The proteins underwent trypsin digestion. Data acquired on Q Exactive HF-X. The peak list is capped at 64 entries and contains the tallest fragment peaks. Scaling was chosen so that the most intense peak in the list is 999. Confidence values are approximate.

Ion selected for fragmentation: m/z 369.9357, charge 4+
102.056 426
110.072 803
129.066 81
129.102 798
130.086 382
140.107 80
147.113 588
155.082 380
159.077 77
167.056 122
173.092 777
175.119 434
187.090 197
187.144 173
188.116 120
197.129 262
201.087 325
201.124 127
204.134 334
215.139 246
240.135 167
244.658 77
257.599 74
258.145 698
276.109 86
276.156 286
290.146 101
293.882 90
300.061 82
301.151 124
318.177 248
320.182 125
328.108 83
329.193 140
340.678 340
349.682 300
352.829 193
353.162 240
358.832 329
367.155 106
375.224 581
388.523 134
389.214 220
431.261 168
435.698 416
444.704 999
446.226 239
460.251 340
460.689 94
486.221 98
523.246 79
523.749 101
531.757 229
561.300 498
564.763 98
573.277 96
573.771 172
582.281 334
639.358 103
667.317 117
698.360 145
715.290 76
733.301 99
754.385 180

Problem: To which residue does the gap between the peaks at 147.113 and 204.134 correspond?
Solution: A difference of 57.021 is observed; it matches glycine (G), residue mass 57.021.

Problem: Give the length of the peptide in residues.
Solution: Number of residues: 14.

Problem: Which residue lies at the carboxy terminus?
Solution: Lysine (K).

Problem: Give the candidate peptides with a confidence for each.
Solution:
1. AEITGNHDAHLNGK, 99%

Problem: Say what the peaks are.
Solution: 102.056 imm(E), 110.072 imm(H), 129.102 y1-H2O, 130.086 y1-NH3, 147.113 y1, 173.092 a2, 201.087 b2, 204.134 y2, 301.151 y3-NH3, 318.177 y3, 320.182 y6^2, 388.523 y11^3, 431.261 y4, 446.226 y8^2, 523.246 y10-NH3^2, 523.749 y10-NH3^2+i, 531.757 y10^2, 573.277 y11-H2O^2, 573.771 y11-NH3^2, 582.281 y11^2, 639.358 y6, 754.385 y7

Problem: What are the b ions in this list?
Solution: b2.

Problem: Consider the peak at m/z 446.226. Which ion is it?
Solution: The m/z 446.226 peak is y8^2, meaning the last 8 residues (HDAHLNGK), charge 2+.

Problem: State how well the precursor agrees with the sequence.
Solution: The m/z should be 369.9352 in theory, so the error is +1.3 ppm.